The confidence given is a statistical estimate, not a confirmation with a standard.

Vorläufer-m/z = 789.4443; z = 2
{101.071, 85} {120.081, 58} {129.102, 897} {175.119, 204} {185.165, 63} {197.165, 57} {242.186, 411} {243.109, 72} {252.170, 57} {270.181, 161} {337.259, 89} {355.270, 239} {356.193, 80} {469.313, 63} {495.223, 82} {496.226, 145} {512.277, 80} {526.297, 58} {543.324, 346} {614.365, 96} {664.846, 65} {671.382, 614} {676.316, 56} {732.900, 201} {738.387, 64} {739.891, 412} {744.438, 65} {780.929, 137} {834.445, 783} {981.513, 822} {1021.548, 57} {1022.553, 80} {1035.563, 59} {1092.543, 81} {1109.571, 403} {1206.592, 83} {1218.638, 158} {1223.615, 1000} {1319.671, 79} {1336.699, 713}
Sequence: LKINQFYGAPTAVR
Probability: 0.99
Mods: none; Formula: C73H116N20O19; Error: +0.9 ppm; Share of listed intensity explained: 74%; Species: Homo sapiens; Stretches of unproven order: P10-V13
Labelled peaks: 101.071 (imm Q) | 120.081 (imm F) | 175.119 (y1) | 242.186 (b2) | 243.109 (int NQ) | 337.259 (b3-H2O) | 355.270 (b3) | 356.193 (int INQ) | 469.313 (b4) | 526.297 (y5-NH3) | 543.324 (y5) | 614.365 (y6) | 671.382 (y7) | 732.900 (y13^2) | 744.438 (b6) | 780.929 (prec-NH3^2) | 834.445 (y8) | 981.513 (y9) | 1035.563 (b9) | 1092.543 (y10-NH3) | 1109.571 (y10) | 1206.592 (y11-NH3) | 1223.615 (y11) | 1319.671 (y12-NH3) | 1336.699 (y12)

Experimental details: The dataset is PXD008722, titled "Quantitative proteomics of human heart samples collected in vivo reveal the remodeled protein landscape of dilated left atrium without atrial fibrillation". The biological source of the sample is Homo sapiens. Conditions of this sample: material: right atrium biopsy; clinical group: mitral valve regurgitation; fraction: 6. For digestion, trypsin was used. Instrument used: Q Exactive. Fragmentation used: HCD.